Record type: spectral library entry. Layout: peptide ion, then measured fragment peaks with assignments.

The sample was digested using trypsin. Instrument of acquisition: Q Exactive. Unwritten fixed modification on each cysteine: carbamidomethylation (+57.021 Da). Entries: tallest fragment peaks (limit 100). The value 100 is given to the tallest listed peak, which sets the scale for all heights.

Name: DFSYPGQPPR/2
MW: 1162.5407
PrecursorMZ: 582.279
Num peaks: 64
101.071 4 Q immonium
105.928 2
112.087 6 R-17 immonium
115.087 4
120.081 14 F immonium
129.102 6
136.076 66 Y immonium
143.118 62
147.114 3
155.081 3
156.114 4
158.094 2 y1-17
171.113 31
173.092 6
175.119 58 y1
187.108 6
199.181 4
215.138 4
223.108 6
235.108 23 a2
237.123 41
247.109 5
254.126 3
263.103 12 b2
263.133 4
265.118 6
271.176 6
288.202 3
332.125 19 b3-18
334.138 4
350.131 3 b3
352.198 5 y3-17
369.225 7 y3
401.284 3
465.080 3
495.471 3
503.774 4
504.717 4
553.811 1
554.310 7 y5
564.354 49
610.816 6
651.356 60 y6
654.838 1
655.337 6
668.343 4
721.379 4
727.853 4
736.874 3
737.393 5
744.328 6
787.395 2
813.400 7
822.909 3
823.390 5
901.447 6 y8
1008.445 9
1105.614 100
1171.486 5
1203.599 6
1307.670 86
1470.750 50
1571.774 90
1642.810 57
Certainty: high

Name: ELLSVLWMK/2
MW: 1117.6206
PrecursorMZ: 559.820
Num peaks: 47
102.055 15 a1
104.053 5 M immonium
110.072 4
120.081 30
129.066 5
129.103 40 y1-18
130.086 17 y1-17
132.081 3
135.573 3
136.076 6
141.066 5
141.102 9
147.113 30 y1
159.092 49 W immonium
159.113 8 internal SV-28
170.117 6
173.129 5 internal LS-28
175.119 5
183.113 11 internal LS-18
187.108 16 internal SV
191.119 3
197.129 35
200.139 3
201.123 7 internal LS
215.140 100 a2
225.124 6 b2-18
236.596 3
243.134 15 b2
278.154 39 y2
282.181 17 internal LSV-18
290.131 5
298.930 3
300.168 13
300.195 11 internal LSV
395.268 3
407.229 10
413.274 3 internal LLSV
443.155 6
443.203 5
464.236 35 y3
468.256 4
486.272 9 internal SVLW
503.103 5
577.321 17 y4
578.312 5
676.385 5 y5
763.417 41 y6
Certainty: high

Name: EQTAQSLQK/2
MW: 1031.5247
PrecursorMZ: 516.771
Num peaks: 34
101.071 34 Q immonium
102.055 17 a1
102.551 12
107.219 10
109.995 9
110.072 22
129.066 82
129.103 100 y1-18
130.086 24 y1-17
147.076 12
147.113 40 y1
158.964 19
226.119 12
240.097 46 b2-18
257.161 20 y2-18
258.145 41 y2-17
258.585 13
262.148 10
269.222 10
275.170 16 y2
358.715 12
394.465 12
400.057 11
422.928 29
444.938 13
444.994 18
475.288 18 y4
576.307 27
603.345 11 y5
605.692 15
674.370 14 y6
770.239 11
770.379 14
775.434 15 y7
Certainty: high